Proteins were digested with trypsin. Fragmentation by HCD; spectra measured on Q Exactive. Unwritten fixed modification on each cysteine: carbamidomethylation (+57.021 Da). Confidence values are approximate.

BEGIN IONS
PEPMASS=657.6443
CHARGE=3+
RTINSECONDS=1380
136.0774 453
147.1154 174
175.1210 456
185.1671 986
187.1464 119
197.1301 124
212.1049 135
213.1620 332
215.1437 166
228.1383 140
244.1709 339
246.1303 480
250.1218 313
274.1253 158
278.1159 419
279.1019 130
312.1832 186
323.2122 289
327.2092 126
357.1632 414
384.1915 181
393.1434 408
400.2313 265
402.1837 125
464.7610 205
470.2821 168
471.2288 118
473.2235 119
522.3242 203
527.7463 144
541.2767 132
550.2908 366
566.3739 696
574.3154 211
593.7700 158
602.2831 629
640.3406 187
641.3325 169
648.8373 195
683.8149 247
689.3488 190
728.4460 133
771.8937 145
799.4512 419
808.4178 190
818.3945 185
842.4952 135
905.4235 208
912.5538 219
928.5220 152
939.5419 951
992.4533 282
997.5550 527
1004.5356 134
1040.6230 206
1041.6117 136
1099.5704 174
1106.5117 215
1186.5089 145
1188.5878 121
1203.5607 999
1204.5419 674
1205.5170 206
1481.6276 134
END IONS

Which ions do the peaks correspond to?
175.1210 (y1+ +R), 312.1832 (y2+ +H), 574.3154 (y4+ +YV), 689.3488 (y5+ +D), 818.3945 (y6+ +E), 905.4235 (y7+ +S), 992.4533 (y8+ +S), 1106.5117 (y9+ +N), 1203.5607 (y10+ +P), 602.2831 (y10++), 683.8149 (y11++ +Y), 1481.6276 (y12+ +D), 213.1620 (b2+ +VI), 327.2092 (b3+ +N), 1186.5089 (y10-NH3+), 593.7700 (y10-NH3++), 185.1671 (a2+), 393.1434 (int NYD), 136.0774 (Y immonium)

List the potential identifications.
#1 VINYDYPNSSEDYVHR [99%]

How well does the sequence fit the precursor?
The deviation from the calculated m/z of 657.6341 is +15.4 ppm.

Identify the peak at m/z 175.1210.
m/z 175.1210 corresponds to y1+, i.e. the last residue (R), charge 1+.

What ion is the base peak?
m/z 1203.5607 is y10+: the last 10 residues (PNSSEDYVHR), charge 1+.